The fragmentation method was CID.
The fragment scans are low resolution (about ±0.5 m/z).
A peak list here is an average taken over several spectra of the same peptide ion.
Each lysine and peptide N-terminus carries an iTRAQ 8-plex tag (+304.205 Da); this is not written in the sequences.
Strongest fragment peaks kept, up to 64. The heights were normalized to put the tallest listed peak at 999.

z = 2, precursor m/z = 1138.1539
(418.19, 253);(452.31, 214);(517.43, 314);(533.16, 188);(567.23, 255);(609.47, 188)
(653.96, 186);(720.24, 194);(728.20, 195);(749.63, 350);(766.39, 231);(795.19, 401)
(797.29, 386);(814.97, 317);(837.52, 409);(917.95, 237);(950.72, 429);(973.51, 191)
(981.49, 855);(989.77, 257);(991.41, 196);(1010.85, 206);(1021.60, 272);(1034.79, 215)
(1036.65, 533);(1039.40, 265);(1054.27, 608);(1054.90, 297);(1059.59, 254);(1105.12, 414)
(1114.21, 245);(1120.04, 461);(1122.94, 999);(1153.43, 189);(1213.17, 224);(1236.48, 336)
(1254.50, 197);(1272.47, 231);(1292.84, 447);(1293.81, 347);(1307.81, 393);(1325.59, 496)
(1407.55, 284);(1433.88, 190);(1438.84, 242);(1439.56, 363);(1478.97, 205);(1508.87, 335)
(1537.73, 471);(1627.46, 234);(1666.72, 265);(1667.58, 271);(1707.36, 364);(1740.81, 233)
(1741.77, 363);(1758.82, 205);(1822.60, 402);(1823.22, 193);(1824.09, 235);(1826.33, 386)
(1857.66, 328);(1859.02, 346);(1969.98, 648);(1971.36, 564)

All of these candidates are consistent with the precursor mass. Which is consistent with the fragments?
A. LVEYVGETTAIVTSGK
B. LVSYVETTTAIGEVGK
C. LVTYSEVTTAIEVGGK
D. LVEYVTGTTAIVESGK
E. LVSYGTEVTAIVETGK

The answer is LVSYGTEVTAIVETGK, option E. The number of matched b and y ions is 6 for A, 5 for B, 5 for C, 5 for D and 17 for E.

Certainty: firm, 99%
Peak identities: 609.47 y3 | 837.52 y5 | 950.72 y6 | 1021.60 y7 | 1122.94 y8 | 1508.87 y12 | 1758.82 y14 | 1857.66 y15 | 418.19 b1 | 517.43 b2 | 1153.43 b8 | 1254.50 b9 | 1325.59 b10 | 1438.84 b11 | 1537.73 b12 | 1666.72 b13 | 720.24 y4-H2O | 1433.88 y11-H2O | 1740.81 y14-H2O | 1036.65 b7-H2O | 1667.58 b13 isotope